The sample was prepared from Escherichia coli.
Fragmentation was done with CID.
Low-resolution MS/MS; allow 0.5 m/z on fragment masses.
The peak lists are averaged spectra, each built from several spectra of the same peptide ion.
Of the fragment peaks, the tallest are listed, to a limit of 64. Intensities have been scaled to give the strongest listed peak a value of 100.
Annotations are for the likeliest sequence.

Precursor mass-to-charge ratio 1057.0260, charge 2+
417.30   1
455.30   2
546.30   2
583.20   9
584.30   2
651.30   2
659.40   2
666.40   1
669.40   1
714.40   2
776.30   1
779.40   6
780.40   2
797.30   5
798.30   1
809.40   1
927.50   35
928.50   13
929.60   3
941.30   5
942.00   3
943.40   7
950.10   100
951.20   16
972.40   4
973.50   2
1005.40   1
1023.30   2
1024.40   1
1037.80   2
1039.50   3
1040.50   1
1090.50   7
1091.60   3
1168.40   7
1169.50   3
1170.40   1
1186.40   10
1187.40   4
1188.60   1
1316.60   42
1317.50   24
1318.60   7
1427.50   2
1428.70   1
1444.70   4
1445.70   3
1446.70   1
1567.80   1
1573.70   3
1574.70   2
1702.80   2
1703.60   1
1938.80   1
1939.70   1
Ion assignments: [(417.30, "y3 +LER"), (546.30, "y4 +E"), (659.40, "y5 +L"), (927.50, "y8 +PGN"), (1090.50, "y9 +Y"), (1316.60, "y11 +PE"), (1444.70, "y12 +Q"), (1573.70, "y13 +E"), (950.10, "y16^2+ +PVE"), (797.30, "b7"), (1186.40, "b10 +PEY"), (1567.80, "b14"), (1427.50, "y12-17"), (651.30, "b6-18"), (779.40, "b7-18"), (1005.40, "b9-18"), (1168.40, "b10-18"), (798.30, "b7 isotope"), (928.50, "y8 isotope"), (1091.60, "y9 isotope"), (1187.40, "b10 isotope"), (1317.50, "y11 isotope"), (1428.70, "y12-17 isotope"), (1445.70, "y12 isotope"), (1574.70, "y13 isotope")]
ID: TIPVEEQPEYPGNLELER
Estimated confidence: almost certain, 99%
Calculated mass: 2112.0375 Da; Matched intensity: 75%; Protein's organism: Escherichia coli; Residues the ladder does not order: T1-I2, P3-E5, P8-E9, P11-N13, L16-R18